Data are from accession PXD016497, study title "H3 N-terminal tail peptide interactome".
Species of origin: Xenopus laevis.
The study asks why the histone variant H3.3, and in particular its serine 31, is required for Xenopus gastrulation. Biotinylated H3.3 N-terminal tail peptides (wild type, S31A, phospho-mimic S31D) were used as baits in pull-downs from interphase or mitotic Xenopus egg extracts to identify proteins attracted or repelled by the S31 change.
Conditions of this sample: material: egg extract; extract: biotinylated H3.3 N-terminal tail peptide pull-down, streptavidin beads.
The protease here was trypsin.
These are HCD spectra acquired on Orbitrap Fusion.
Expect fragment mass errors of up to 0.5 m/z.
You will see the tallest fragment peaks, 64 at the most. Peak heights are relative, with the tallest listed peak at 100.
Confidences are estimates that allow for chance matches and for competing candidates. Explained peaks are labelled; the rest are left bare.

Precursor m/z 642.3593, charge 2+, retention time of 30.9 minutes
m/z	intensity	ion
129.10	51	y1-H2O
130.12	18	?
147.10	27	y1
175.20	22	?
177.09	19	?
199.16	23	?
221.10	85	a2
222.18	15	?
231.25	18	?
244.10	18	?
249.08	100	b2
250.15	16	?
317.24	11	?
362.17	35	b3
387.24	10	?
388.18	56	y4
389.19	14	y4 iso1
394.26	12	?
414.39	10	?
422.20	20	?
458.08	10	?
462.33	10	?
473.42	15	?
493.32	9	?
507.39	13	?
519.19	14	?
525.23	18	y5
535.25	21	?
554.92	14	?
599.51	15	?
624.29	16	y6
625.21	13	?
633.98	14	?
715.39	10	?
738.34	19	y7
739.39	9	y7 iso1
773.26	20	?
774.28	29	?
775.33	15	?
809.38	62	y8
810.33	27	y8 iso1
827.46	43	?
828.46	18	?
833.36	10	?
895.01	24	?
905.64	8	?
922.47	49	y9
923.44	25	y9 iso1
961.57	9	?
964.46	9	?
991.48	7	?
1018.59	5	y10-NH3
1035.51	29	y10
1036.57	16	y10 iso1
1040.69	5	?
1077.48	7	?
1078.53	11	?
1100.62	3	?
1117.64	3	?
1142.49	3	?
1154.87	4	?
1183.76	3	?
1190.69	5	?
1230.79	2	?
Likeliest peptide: TFIIANVHPGSK
Certainty: 99%
Other contenders: none
Mods: none; Formula: C59H94N16O16; Error: +0.5 ppm; Backbone bonds with an ion: 8 of 11; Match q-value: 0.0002; Observed mass: 1282.704 Da; Residues whose order the peaks leave open: T1-F2, P9-S11